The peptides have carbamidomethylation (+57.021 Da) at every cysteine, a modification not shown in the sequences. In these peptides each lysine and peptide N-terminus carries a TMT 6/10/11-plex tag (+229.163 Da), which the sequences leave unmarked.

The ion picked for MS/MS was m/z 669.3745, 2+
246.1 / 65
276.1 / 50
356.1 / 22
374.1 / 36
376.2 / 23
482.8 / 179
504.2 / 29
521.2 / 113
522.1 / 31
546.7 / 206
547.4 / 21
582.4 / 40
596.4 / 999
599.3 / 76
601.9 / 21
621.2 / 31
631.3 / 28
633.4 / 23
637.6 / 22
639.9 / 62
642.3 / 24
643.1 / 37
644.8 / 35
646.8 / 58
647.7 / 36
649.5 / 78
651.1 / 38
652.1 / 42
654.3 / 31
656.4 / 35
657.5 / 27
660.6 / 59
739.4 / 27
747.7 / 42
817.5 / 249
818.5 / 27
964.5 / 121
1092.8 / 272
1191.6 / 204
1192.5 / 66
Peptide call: AGLQAFFQVQ (99%)
Modifications: only the fixed ones; Chemical formula: C60[13C]4H97N14[15N]O16; Calculated mass: 1336.7342 Da; Precursor mass error: +0.2 ppm; Protein: Ceruloplasmin (CP, P00450); Location: 346-355; Neutral mass: 1336.734 Da; Specificity: one end was not made by the enzyme
Fragment matches: y2 at 246.1; y3-H2O at 356.1; y3 at 374.1; y4-NH3 at 504.2; y4 at 521.2; y4 isotope at 522.1; b4-NH3 at 582.4; b4 at 599.3; y6 at 739.4; b6 at 817.5; b6 isotope at 818.5; b7 at 964.5; b8 at 1092.8; b9 at 1191.6; b9 isotope at 1192.5

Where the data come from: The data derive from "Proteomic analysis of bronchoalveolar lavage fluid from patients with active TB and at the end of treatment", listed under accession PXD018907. Material from Homo sapiens was analysed. Recorded for this sample: material: bronchoalveolar lavage fluid supernatant; mixed groups: active TB pretreatment and end of treatment in one TMT set; extract: albumin and IgG depleted, C18 StageTip fractionated peptides; fraction: fraction 7. The digestion used trypsin. MS/MS on Orbitrap Fusion Lumos, fragmentation by CID. Fragments were measured at unit resolution, so match them within 0.5 m/z.